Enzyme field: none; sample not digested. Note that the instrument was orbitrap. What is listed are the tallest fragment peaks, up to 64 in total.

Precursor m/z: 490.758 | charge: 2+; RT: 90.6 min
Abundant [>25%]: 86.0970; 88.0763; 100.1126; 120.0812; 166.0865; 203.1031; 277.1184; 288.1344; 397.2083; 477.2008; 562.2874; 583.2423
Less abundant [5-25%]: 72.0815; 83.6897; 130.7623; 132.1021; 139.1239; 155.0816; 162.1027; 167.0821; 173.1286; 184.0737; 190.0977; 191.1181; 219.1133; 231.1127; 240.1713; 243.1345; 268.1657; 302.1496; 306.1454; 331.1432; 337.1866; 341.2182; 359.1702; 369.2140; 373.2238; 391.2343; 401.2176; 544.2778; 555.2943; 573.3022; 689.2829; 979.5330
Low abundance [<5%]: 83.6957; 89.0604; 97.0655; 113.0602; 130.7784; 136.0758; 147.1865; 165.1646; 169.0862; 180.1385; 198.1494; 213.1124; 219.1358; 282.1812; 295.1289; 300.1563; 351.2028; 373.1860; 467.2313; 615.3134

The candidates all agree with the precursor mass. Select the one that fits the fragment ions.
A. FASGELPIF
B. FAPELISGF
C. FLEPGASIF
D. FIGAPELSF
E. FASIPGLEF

Candidate E. Match counts for b and y ions: 3 for A, 2 for B, 3 for C, 2 for D and 6 for E.

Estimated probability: 99%
Identified fragments: 86.0970 (immonium L/I), 120.0812 (immonium F), 155.0816 (int. PG), 166.0865 (y1), 191.1181 (a2), 219.1133 (b2), 243.1345 (int. LE), 268.1657 (int. IPG), 277.1184 (y2-H2O), 288.1344 (b3-H2O), 295.1289 (y2), 300.1563 (int. GLE), 306.1454 (b3), 369.2140 (int. ASIP), 397.2083 (int. PGLE), 401.2176 (b4-H2O), 544.2778 (y5-H2O), 555.2943 (b6-H2O), 562.2874 (y5), 573.3022 (b6)